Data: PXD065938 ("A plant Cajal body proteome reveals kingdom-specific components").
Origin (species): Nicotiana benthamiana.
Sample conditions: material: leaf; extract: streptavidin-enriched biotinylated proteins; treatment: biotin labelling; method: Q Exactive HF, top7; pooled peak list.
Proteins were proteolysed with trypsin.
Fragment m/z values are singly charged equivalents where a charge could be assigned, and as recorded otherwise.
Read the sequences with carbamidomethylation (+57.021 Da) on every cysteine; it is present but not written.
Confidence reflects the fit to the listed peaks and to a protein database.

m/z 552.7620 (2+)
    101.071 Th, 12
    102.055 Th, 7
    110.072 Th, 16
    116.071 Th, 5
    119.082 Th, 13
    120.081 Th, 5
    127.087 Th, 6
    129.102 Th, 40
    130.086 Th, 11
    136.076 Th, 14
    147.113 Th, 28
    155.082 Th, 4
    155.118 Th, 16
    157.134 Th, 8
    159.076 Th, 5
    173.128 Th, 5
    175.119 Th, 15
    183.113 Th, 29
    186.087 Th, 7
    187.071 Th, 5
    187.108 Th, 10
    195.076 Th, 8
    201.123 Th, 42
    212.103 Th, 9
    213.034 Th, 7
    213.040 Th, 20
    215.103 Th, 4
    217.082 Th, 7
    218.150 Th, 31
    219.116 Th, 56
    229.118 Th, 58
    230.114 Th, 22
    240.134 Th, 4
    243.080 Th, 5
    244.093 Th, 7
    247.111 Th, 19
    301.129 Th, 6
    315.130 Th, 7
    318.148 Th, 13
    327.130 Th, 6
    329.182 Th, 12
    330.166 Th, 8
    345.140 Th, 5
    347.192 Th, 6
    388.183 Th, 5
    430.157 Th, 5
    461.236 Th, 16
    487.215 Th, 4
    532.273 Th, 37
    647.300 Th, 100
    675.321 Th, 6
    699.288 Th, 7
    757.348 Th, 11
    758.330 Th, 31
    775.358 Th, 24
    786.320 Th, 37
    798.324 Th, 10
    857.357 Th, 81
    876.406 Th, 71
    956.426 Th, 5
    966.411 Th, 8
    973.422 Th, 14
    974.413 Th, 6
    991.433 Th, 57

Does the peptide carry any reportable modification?
Modifications to report: none.

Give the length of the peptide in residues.
10 amino acid residues.

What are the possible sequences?
LDTQDANEAK
Est. probability: 0.99
Other contenders: none

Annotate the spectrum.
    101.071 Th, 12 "immonium Q"
    102.055 Th, 7 "immonium E"
    110.072 Th, 16 "n/a"
    116.071 Th, 5 "n/a"
    119.082 Th, 13 "n/a"
    120.081 Th, 5 "n/a"
    127.087 Th, 6 "n/a"
    129.102 Th, 40 "y1-H2O"
    130.086 Th, 11 "y1-NH3"
    136.076 Th, 14 "n/a"
    147.113 Th, 28 "y1"
    155.082 Th, 4 "n/a"
    155.118 Th, 16 "n/a"
    157.134 Th, 8 "n/a"
    159.076 Th, 5 "int DA-CO"
    173.128 Th, 5 "n/a"
    175.119 Th, 15 "n/a"
    183.113 Th, 29 "n/a"
    186.087 Th, 7 "int AN"
    187.071 Th, 5 "int DA"
    187.108 Th, 10 "n/a"
    195.076 Th, 8 "n/a"
    201.123 Th, 42 "a2"
    212.103 Th, 9 "int TQ-H2O"
    213.034 Th, 7 "n/a"
    213.040 Th, 20 "n/a"
    215.103 Th, 4 "n/a"
    217.082 Th, 7 "int DT"
    218.150 Th, 31 "y2"
    219.116 Th, 56 "n/a"
    229.118 Th, 58 "b2"
    230.114 Th, 22 "int TQ"
    240.134 Th, 4 "n/a"
    243.080 Th, 5 "n/a"
    244.093 Th, 7 "int QD"
    247.111 Th, 19 "n/a"
    301.129 Th, 6 "n/a"
    315.130 Th, 7 "int QDA"
    318.148 Th, 13 "n/a"
    327.130 Th, 6 "int DTQ-H2O"
    329.182 Th, 12 "y3-H2O"
    330.166 Th, 8 "b3"
    345.140 Th, 5 "int DTQ"
    347.192 Th, 6 "y3"
    388.183 Th, 5 "y7(2+)"
    430.157 Th, 5 "int DANE"
    461.236 Th, 16 "y4"
    487.215 Th, 4 "y9-H2O(2+)"
    532.273 Th, 37 "y5"
    647.300 Th, 100 "y6"
    675.321 Th, 6 "n/a"
    699.288 Th, 7 "n/a"
    757.348 Th, 11 "y7-H2O"
    758.330 Th, 31 "b7"
    775.358 Th, 24 "y7"
    786.320 Th, 37 "n/a"
    798.324 Th, 10 "n/a"
    857.357 Th, 81 "n/a"
    876.406 Th, 71 "y8"
    956.426 Th, 5 "n/a"
    966.411 Th, 8 "n/a"
    973.422 Th, 14 "y9-H2O"
    974.413 Th, 6 "y9-NH3"
    991.433 Th, 57 "y9"

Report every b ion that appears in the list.
b2, b3 and b7.